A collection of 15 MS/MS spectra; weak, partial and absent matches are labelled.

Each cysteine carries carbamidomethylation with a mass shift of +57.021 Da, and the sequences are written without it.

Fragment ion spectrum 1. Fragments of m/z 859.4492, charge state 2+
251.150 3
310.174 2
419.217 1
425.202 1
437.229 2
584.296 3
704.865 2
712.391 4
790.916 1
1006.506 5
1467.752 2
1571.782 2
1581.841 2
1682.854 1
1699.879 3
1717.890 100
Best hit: HLWFKPEELIDYK (prob. 99%)
Formula: C84H120N18O21 | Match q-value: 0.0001 | Cleavage: one end was not made by the enzyme | Order taken from the database: P6-I10
Fragment ions:
* 310.174 = y_2 +YK
* 425.202 = y_3 +D
* 1006.506 = y_8
* 1467.752 = y_11 +WFK
* 790.916 = y_12(2+) +L
* 251.150 = b_2 +HL
* 437.229 = b_3 +W
* 584.296 = b_4 +F
* 712.391 = b_5 +K
* 704.865 = b_11(2+)
* 1571.782 = b_12 +Y
* 419.217 = b_3-H2O
* 1717.890 = precursor

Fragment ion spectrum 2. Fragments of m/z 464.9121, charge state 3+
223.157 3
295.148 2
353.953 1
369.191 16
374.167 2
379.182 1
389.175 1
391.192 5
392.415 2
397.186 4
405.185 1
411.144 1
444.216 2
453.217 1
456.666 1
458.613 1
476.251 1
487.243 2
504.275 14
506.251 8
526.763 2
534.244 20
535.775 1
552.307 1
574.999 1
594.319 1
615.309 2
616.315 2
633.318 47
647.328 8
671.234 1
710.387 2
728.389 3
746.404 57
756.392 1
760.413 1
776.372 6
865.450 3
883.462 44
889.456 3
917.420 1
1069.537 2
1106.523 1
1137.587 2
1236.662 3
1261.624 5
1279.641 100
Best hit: IN(-nh3)LWHLEITDR (prob. 70%)
Fragment ions:
* 391.192 = y_3 +TDR
* 504.275 = y_4 +I
* 633.318 = y_5 +E
* 746.404 = y_6 +L
* 883.462 = y_7 +H
* 1069.537 = y_8 +W
* 1279.641 = y_10 +N(-nh3)L
* 647.328 = b_5
* 760.413 = b_6 +L
* 889.456 = b_7 +E
* 374.167 = y_3-NH3
* 615.309 = y_5-H2O
* 728.389 = y_6-H2O
* 865.450 = y_7-H2O
* 526.763 = y_8-NH3(2+)
* 1261.624 = y_10-H2O
* 397.186 = internal N(-nh3)LW
* 534.244 = internal N(-nh3)LWH

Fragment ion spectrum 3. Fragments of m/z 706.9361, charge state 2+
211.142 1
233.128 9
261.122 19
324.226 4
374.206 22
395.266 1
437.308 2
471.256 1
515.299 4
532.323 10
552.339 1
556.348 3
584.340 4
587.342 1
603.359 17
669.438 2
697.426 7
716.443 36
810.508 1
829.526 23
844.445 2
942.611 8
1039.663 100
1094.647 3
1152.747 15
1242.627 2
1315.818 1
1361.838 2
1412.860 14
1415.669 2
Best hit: PYLPLIIAPLFR (prob. 99%)
Formula: C72H113N15O14 | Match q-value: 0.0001 | Species: Mus musculus | Order taken from the database: P9-R12
Fragment ions:
* 532.323 = y_4
* 603.359 = y_5 +A
* 716.443 = y_6 +I
* 829.526 = y_7 +I
* 942.611 = y_8 +L
* 1039.663 = y_9 +P
* 1152.747 = y_10 +L
* 1315.818 = y_11 +Y
* 261.122 = b_2 +PY
* 374.206 = b_3 +L
* 471.256 = b_4 +P
* 584.340 = b_5 +L
* 697.426 = b_6 +I
* 810.508 = b_7 +I
* 515.299 = y_4-NH3
* 233.128 = a_2
* 556.348 = a_5
* 1412.860 = precursor
* 211.142 = internal LP
* 324.226 = internal LPL
* 395.266 = internal IIAP
* 437.308 = internal LPLI

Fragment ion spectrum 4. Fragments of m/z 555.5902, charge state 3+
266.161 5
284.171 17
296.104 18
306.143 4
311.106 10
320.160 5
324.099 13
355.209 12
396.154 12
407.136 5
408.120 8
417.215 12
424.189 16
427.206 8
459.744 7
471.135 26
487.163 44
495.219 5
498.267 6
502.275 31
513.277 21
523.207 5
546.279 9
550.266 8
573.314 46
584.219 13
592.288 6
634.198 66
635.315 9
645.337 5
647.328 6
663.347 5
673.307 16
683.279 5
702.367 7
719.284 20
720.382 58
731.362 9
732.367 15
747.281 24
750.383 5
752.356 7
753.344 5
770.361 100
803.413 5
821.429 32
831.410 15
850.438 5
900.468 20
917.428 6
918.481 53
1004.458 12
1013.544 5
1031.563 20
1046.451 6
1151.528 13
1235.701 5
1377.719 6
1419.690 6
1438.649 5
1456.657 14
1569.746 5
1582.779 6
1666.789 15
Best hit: YCYM(ox)LPTFAFAHK (prob. 99%)
Formula: C79H109N17O19S2 | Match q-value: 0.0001 | Species: Mus musculus | Cleavage: one end was not made by the enzyme | Order taken from the database: Y1-C2, H12-K13
Fragment ions:
* 284.171 = y_2 +HK
* 355.209 = y_3 +A
* 502.275 = y_4 +F
* 573.314 = y_5 +A
* 720.382 = y_6 +F
* 821.429 = y_7 +T
* 918.481 = y_8 +P
* 459.744 = y_8(2+)
* 1031.563 = y_9 +L
* 324.099 = b_2 +YC
* 487.163 = b_3 +Y
* 634.198 = b_4 +M(ox)
* 747.281 = b_5 +L
* 266.161 = y_2-H2O
* 803.413 = y_7-H2O
* 900.468 = y_8-H2O
* 683.279 = b_5-CH4SO
* 296.104 = a_2
* 719.284 = a_5
* 311.106 = internal YM(ox)
* 320.160 = internal TFA
* 417.215 = internal PTFA
* 424.189 = internal YM(ox)L
* 427.206 = internal AFAH
* 471.135 = internal CYM(ox)
* 584.219 = internal CYM(ox)L
* 635.315 = internal PTFAFA

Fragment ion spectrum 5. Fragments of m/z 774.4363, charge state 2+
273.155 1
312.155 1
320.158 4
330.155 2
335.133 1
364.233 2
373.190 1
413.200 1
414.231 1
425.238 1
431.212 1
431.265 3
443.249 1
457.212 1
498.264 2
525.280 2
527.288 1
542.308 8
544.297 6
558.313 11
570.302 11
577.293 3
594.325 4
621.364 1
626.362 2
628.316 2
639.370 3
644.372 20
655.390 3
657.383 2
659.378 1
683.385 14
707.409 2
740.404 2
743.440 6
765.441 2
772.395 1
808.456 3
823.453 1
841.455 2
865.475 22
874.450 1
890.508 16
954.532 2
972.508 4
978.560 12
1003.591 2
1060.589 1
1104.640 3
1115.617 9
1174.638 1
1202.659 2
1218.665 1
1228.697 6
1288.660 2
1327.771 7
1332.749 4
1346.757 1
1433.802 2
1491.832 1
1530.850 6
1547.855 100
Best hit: GYVLHIGTIYGNLK (prob. 99%)
Formula: C73H114N18O19 | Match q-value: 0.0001 | Species: Mus musculus | Cleavage: one end was not made by the enzyme | Order taken from the database: G1-Y2, L13-K14
Fragment ions:
* 431.265 = y_4
* 594.325 = y_5 +Y
* 707.409 = y_6 +I
* 808.456 = y_7 +T
* 865.475 = y_8 +G
* 978.560 = y_9 +I
* 1115.617 = y_10 +H
* 558.313 = y_10(2+)
* 1228.697 = y_11 +L
* 1327.771 = y_12 +V
* 320.158 = b_3 +GYV
* 570.302 = b_5 +LH
* 683.385 = b_6 +I
* 740.404 = b_7 +G
* 841.455 = b_8 +T
* 954.532 = b_9 +I
* 1174.638 = b_11 +YG
* 1288.660 = b_12 +N
* 414.231 = y_4-NH3
* 577.293 = y_5-NH3
* 655.390 = y_12-H2O(2+)
* 823.453 = b_8-H2O
* 542.308 = a_5
* 1547.855 = precursor
* 335.133 = internal YGN
* 364.233 = internal LHI

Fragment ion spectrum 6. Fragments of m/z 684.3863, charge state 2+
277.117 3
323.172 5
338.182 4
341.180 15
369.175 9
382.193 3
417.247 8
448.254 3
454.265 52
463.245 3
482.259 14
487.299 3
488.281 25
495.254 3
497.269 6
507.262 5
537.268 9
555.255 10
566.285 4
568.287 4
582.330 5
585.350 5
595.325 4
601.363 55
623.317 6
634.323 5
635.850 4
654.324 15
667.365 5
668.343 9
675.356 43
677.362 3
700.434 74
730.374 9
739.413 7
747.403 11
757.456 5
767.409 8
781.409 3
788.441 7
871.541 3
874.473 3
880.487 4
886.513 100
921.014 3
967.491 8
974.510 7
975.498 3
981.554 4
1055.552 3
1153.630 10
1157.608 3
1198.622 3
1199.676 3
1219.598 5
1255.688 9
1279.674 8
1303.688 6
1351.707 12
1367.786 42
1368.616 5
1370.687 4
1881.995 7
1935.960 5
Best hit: LTN(-nh3)GIWVLAELR (prob. 70%)
Fragment ions:
* 417.247 = y_3 +ELR
* 488.281 = y_4 +A
* 601.363 = y_5 +L
* 700.434 = y_6 +V
* 886.513 = y_7 +W
* 1153.630 = y_10 +N(-nh3)GI
* 369.175 = b_4
* 482.259 = b_5 +I
* 668.343 = b_6 +W
* 767.409 = b_7 +V
* 880.487 = b_8 +L
* 341.180 = a_4
* 454.265 = a_5
* 739.413 = a_7

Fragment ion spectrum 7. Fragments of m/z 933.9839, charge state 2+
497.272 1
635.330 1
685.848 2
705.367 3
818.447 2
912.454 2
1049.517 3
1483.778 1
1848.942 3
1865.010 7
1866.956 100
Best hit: PGGATIHALHFLESGGFR (prob. 90%)
Formula: C85H127N25O23 | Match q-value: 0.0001 | Species: Mus musculus | Cleavage: one end was not made by the enzyme | Order taken from the database: P1-T5, H7-A8, F11-R18
Fragment ions:
* 912.454 = y_8
* 1049.517 = y_9 +H
* 685.848 = y_12(2+) +HAL
* 1483.778 = y_13 +I
* 497.272 = b_6
* 705.367 = b_8 +HA
* 818.447 = b_9 +L
* 1866.956 = precursor

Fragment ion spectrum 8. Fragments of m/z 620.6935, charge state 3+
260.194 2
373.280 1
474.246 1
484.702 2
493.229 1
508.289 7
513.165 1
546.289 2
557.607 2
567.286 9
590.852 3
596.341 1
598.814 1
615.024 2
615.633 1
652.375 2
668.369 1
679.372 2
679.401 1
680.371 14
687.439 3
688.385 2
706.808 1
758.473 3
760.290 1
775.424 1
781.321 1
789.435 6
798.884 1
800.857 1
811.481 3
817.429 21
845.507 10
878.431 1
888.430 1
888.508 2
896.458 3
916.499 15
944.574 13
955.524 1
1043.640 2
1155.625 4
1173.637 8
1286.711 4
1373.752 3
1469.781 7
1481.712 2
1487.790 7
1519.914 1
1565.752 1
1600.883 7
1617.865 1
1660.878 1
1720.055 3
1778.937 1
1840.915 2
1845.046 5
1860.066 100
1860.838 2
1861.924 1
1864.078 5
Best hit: QQT(-h2o)VQLHVVSAISNLLK (prob. 60%)
Fragment ions:
* 260.194 = y_2 +LK
* 373.280 = y_3 +L
* 687.439 = y_6 +ISN
* 758.473 = y_7 +A
* 845.507 = y_8 +S
* 944.574 = y_9 +V
* 1043.640 = y_10 +V
* 590.852 = y_11(2+) +H
* 567.286 = b_5
* 680.371 = b_6 +L
* 817.429 = b_7 +H
* 916.499 = b_8 +V
* 508.289 = b_9(2+) +V
* 1173.637 = b_11 +SA
* 1286.711 = b_12 +I
* 1373.752 = b_13 +S
* 1487.790 = b_14 +N
* 1600.883 = b_15 +L
* 1155.625 = b_11-H2O
* 1469.781 = b_14-H2O
* 652.375 = a_6
* 789.435 = a_7
* 888.508 = a_8
* 615.024 = precursor-NH3(3+)
* 1860.066 = precursor

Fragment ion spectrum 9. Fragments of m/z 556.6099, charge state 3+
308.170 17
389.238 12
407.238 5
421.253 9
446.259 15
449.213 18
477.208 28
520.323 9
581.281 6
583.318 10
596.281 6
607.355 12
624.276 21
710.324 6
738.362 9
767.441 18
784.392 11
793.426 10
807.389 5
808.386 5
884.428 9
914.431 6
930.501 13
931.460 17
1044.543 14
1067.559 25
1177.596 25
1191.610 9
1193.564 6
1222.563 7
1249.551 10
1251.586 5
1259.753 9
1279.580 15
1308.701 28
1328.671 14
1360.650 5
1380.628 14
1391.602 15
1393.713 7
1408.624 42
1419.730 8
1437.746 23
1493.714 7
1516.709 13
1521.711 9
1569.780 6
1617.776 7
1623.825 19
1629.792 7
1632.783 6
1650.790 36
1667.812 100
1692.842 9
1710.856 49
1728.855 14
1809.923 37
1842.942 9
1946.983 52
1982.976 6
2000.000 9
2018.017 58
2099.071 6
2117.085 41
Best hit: (pyro)-EDLHFLFSNHGEIK (prob. 65%)
Fragment ions:
* 389.238 = y_3 +EIK
* 446.259 = y_4 +G
* 583.318 = y_5 +H
* 784.392 = y_7 +SN
* 931.460 = y_8 +F
* 1044.543 = y_9 +L
* 1191.610 = y_10 +F
* 1328.671 = y_11 +H
* 477.208 = b_4
* 624.276 = b_5 +F
* 884.428 = b_7 +LF
* 1222.563 = b_10 +SNH
* 1279.580 = b_11 +G
* 1408.624 = b_12 +E
* 1521.711 = b_13 +I
* 914.431 = y_8-NH3
* 1391.602 = b_12-NH3
* 449.213 = a_4
* 596.281 = a_5
* 1251.586 = a_11
* 1380.628 = a_12
* 1493.714 = a_13
* 1667.812 = precursor

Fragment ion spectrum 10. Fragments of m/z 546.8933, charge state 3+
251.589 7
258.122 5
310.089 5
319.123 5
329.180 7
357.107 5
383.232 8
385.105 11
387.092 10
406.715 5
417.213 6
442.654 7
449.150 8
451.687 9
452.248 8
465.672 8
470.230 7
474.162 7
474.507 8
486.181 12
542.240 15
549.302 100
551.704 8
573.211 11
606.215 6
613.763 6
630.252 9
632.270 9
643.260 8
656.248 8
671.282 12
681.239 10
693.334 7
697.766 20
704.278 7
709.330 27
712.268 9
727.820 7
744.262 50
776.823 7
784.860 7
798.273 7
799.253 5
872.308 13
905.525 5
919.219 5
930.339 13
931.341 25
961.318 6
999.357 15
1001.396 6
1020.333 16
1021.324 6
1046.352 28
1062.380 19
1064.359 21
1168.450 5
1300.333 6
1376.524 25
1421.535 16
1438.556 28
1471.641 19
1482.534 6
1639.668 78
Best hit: VLYM(ox)DAMEYFPDE (prob. 20%); else VLYMDAM(ox)EYFPDE (prob. 10%)
Too few site-determining ions to place the modification firmly.
Fragment ions (top candidate):
* 930.339 = y_7
* 1001.396 = y_8 +A
* 709.330 = b_6

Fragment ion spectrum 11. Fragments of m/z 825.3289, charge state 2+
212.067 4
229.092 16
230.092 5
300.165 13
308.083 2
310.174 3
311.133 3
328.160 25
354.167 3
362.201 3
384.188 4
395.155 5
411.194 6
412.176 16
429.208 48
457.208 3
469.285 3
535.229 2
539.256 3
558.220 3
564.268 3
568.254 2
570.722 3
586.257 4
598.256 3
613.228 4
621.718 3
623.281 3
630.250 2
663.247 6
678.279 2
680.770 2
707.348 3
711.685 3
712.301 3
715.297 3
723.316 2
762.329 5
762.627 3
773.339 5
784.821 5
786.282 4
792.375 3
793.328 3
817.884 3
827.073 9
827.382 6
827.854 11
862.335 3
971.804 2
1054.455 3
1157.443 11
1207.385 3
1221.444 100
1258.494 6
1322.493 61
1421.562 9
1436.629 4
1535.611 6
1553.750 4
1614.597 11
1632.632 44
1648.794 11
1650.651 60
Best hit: NNVTPDM(diox)MEEM(ox)YK (prob. 50%); else NNVTPDMM(diox)EEM(ox)YK (prob. 40%)
Too few site-determining ions to place the modification firmly.
Species: Mus musculus
Fragment ions (top candidate):
* 310.174 = y_2 +YK
* 457.208 = y_3 +M(ox)
* 586.257 = y_4 +E
* 715.297 = y_5 +E
* 1221.444 = y_9
* 1322.493 = y_10 +T
* 1421.562 = y_11 +V
* 1535.611 = y_12 +N
* 229.092 = b_2 +NN
* 328.160 = b_3 +V
* 429.208 = b_4 +T
* 568.254 = y_4-H2O
* 1157.443 = y_9-CH4SO
* 1258.494 = y_10-CH4SO
* 212.067 = b_2-NH3
* 311.133 = b_3-NH3
* 411.194 = b_4-H2O
* 412.176 = b_4-NH3
* 623.281 = b_6-H2O
* 300.165 = a_3
* 793.328 = precursor-CH4SO(2+)

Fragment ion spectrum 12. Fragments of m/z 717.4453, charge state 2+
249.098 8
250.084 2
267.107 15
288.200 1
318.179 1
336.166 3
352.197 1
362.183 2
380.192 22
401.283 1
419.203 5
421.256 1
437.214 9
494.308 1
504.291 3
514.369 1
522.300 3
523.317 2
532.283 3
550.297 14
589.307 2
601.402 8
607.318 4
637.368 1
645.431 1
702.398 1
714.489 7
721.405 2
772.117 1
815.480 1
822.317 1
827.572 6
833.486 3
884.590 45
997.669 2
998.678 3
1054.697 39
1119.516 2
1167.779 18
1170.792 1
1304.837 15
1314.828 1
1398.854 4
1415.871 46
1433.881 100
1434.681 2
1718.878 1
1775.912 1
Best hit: EHIGIGLLSLLLR (prob. 99%)
Formula: C66H116N18O17 | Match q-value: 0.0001 | Species: Mus musculus | Cleavage: one end was not made by the enzyme | Order taken from the database: L12-R13
Fragment ions:
* 288.200 = y_2 +LR
* 401.283 = y_3 +L
* 514.369 = y_4 +L
* 601.402 = y_5 +S
* 714.489 = y_6 +L
* 827.572 = y_7 +L
* 884.590 = y_8 +G
* 997.669 = y_9 +I
* 1054.697 = y_10 +G
* 1167.779 = y_11 +I
* 1304.837 = y_12 +H
* 267.107 = b_2 +EH
* 380.192 = b_3 +I
* 437.214 = b_4 +G
* 550.297 = b_5 +I
* 607.318 = b_6 +G
* 833.486 = b_8 +LL
* 249.098 = b_2-H2O
* 362.183 = b_3-H2O
* 419.203 = b_4-H2O
* 532.283 = b_5-H2O
* 589.307 = b_6-H2O
* 702.398 = b_7-H2O
* 815.480 = b_8-H2O
* 352.197 = a_3
* 522.300 = a_5
* 1433.881 = precursor
* 421.256 = internal HIGI

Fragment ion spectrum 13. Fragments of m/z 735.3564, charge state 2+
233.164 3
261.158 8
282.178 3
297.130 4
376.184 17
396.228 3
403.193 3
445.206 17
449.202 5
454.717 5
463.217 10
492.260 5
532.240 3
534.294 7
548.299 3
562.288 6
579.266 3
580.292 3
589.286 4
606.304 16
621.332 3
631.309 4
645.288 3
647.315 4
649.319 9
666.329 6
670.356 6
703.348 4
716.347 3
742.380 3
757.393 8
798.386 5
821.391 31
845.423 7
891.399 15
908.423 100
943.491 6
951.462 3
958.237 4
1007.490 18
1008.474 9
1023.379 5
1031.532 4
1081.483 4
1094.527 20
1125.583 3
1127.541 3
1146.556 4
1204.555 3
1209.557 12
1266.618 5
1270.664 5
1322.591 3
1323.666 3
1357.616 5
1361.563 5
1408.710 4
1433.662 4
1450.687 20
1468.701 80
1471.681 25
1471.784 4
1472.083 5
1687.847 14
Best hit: LFDSVSSQNM(ox)GLR (prob. 99%)
Formula: C61H100N18O22S | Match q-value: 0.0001 | Species: Mus musculus | Cleavage: one end was not made by the enzyme | Order taken from the database: L1-F2, S7-Q8, M10-R13
Fragment ions:
* 492.260 = y_4
* 606.304 = y_5 +N
* 821.391 = y_7 +SQ
* 908.423 = y_8 +S
* 454.717 = y_8(2+)
* 1007.490 = y_9 +V
* 1094.527 = y_10 +S
* 1209.557 = y_11 +D
* 261.158 = b_2 +LF
* 376.184 = b_3 +D
* 463.217 = b_4 +S
* 562.288 = b_5 +V
* 649.319 = b_6 +S
* 589.286 = y_5-NH3
* 757.393 = y_7-CH4SO
* 891.399 = y_8-NH3
* 943.491 = y_9-CH4SO
* 445.206 = b_4-H2O
* 631.309 = b_6-H2O
* 233.164 = a_2
* 534.294 = a_5
* 449.202 = internal FDSV

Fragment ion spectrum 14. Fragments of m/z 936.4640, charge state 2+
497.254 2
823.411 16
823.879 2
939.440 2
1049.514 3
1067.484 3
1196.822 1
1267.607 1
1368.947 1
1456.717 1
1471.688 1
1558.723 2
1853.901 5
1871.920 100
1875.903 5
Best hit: LLSSGFSLEDPQTHANR (prob. 90%)
Formula: C80H126N24O28 | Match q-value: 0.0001 | Species: Mus musculus | Cleavage: one end was not made by the enzyme | Order taken from the database: L1-S3, G5-F6, S7-L8, E9-D10, P11-T13, H14-R17
Fragment ions:
* 497.254 = y_4
* 823.411 = y_7 +PQT
* 1067.484 = y_9 +ED
* 1267.607 = y_11 +SL
* 1471.688 = y_13 +GF
* 1558.723 = y_14 +S
* 1049.514 = b_10
* 1871.920 = precursor

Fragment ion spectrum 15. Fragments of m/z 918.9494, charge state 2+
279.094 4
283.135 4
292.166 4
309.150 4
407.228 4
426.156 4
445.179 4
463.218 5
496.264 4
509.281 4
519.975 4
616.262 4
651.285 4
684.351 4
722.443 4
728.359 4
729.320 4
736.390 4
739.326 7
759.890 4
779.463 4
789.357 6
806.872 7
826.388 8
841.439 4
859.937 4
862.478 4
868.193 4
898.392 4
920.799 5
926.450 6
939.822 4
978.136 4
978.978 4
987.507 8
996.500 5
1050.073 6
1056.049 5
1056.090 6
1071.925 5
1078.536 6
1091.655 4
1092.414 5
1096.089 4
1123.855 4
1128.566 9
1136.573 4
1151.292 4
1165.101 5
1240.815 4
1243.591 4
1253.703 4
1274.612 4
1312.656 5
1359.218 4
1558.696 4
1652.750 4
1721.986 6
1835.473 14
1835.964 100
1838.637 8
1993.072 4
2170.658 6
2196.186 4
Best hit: AIYDM(ox)VTWLGYTPYK (prob. 75%)
Fragment ions:
* 407.228 = y_3 +PYK
* 728.359 = y_6 +GYT
* 841.439 = y_7 +L
* 1128.566 = y_9 +TW
* 1652.750 = y_13
* 463.218 = b_4
* 292.166 = y_2-H2O

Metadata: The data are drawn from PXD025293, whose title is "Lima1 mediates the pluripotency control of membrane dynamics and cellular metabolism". The sample is from Mus musculus. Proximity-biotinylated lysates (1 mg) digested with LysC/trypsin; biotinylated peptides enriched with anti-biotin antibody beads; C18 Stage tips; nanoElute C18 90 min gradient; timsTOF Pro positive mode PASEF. Digestion protease: trypsin. Measurements were performed with timsTOF Pro as the instrument. Fragment peaks have been charge-reduced to 1+ wherever their charge could be determined.